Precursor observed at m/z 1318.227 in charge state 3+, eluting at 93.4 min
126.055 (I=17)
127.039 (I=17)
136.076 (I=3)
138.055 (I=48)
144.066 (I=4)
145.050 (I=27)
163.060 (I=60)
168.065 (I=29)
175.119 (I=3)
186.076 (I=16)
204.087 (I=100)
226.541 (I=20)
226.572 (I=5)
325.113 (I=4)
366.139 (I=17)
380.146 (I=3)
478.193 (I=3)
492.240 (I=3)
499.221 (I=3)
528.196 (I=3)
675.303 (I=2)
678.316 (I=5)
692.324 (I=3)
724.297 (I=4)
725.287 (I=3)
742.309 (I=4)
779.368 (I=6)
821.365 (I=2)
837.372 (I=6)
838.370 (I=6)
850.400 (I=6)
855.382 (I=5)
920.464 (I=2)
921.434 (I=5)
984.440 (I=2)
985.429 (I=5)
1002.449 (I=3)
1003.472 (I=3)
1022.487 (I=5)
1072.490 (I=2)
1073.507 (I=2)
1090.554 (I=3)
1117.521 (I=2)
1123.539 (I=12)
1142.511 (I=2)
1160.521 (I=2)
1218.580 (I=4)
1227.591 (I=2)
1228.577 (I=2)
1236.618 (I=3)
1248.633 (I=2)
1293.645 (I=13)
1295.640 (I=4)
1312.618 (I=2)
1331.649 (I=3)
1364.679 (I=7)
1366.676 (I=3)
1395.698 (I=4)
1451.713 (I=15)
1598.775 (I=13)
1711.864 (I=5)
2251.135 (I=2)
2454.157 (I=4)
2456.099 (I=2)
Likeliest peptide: none found
Neutral mass: 3951.659 Da

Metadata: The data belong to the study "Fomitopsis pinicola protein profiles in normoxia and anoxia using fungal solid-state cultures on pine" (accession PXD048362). The sample analysed here came from Fomitopsis pinicola. Proteolytic enzyme: trypsin. The mass spectrometer was Orbitrap Exploris 480.